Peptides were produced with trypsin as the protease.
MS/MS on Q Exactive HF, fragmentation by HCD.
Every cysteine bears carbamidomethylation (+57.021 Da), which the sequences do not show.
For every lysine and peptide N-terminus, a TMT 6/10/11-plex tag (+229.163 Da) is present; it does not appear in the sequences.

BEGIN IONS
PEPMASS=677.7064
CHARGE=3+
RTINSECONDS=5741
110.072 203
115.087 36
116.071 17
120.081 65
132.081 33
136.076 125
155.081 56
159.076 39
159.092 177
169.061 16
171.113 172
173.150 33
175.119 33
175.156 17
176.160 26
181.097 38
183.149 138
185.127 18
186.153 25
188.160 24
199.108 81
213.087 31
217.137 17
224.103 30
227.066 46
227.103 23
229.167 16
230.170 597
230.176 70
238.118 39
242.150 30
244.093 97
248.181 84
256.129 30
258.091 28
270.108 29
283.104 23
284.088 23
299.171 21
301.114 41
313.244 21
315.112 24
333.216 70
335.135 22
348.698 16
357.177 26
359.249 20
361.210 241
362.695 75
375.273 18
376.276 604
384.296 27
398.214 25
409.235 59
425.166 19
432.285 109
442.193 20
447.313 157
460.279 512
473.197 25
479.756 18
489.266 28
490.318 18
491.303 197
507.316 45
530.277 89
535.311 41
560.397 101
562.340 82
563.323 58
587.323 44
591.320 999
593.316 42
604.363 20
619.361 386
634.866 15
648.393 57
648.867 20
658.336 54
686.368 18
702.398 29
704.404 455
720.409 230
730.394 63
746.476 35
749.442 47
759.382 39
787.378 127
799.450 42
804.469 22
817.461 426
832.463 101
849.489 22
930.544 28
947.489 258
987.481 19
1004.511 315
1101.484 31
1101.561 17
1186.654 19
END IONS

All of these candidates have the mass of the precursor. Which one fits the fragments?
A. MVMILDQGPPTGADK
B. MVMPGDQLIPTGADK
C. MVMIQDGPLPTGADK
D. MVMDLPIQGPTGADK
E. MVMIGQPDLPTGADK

C, i.e. MVMIQDGPLPTGADK. Matches (b and y ions) = 11 for A, 12 for B, 16 for C, 10 for D and 13 for E.

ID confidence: 99%
Marked peaks:
376.276 y1
491.303 y2
562.340 y3
619.361 y4
720.409 y5
817.461 y6
409.235 y6^2+
930.544 y7
361.210 b1
460.279 b2
591.320 b3
704.404 b4
832.463 b5
947.489 b6
1004.511 b7
1101.561 b8
359.249 y1-NH3
702.398 y5-H2O
799.450 y6-H2O
987.481 b7-NH3
333.216 a1
432.285 a2
563.323 a3
804.469 a5
155.081 internal-GP
159.076 internal-TG
171.113 internal-PT-CO
181.097 internal-PT-H2O
199.108 internal-PT
238.118 internal-PTG-H2O
242.150 internal-IQ
244.093 internal-QD
256.129 internal-PTG
270.108 internal-DGP
301.114 internal-QDG
357.177 internal-IQD
442.193 internal-PTGAD
230.170 tag ion